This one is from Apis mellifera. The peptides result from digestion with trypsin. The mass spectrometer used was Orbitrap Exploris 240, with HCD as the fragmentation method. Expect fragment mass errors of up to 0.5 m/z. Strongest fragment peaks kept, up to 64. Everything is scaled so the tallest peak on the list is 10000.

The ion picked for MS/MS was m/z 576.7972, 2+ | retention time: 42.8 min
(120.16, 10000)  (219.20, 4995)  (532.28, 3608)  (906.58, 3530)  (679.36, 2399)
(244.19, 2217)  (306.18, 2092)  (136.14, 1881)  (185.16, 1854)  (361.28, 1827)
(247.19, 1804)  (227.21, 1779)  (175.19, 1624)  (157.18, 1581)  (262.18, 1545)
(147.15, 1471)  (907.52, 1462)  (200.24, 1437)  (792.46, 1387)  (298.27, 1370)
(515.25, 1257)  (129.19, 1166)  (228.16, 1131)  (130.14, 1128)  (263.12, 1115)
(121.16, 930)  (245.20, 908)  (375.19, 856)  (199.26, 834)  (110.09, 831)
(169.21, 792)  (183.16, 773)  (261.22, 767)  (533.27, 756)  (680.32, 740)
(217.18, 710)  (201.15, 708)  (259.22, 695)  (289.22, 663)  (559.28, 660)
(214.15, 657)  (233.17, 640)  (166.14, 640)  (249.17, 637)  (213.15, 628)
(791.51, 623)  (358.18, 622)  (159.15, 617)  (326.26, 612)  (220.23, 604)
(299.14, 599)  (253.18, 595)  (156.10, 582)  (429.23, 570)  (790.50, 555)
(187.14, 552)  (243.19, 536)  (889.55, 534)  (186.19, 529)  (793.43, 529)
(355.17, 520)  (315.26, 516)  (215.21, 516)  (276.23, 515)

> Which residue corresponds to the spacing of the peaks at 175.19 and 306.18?
Here the gap is 130.99, a match for methionine (M) with its residue mass of 131.04.

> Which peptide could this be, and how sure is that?
FVNLFPEMR (very high, 99%)

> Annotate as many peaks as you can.
  219.20 a_2
  532.28 y_4
  906.58 y_7
  679.36 y_5
  306.18 y_2
  361.28 b_3
  247.19 b_2
  175.19 y_1
  157.18 y_1-H2O
  907.52 y_7 isotope
  792.46 y_6
  515.25 y_4-NH3
  533.27 y_4 isotope
  680.32 y_5 isotope
  289.22 y_2-NH3
  889.55 y_7-NH3
  793.43 y_6 isotope

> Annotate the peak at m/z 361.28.
The identity of the m/z 361.28 peak is b_3: the first 3 residues (FVN), charge 1+.

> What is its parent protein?
AP-2 complex subunit alpha (411147, A0A7M7R6R9), residues 548 to 556.

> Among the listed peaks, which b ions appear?
b2 and b3.

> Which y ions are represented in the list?
y1, y2, y4, y5, y6 and y7.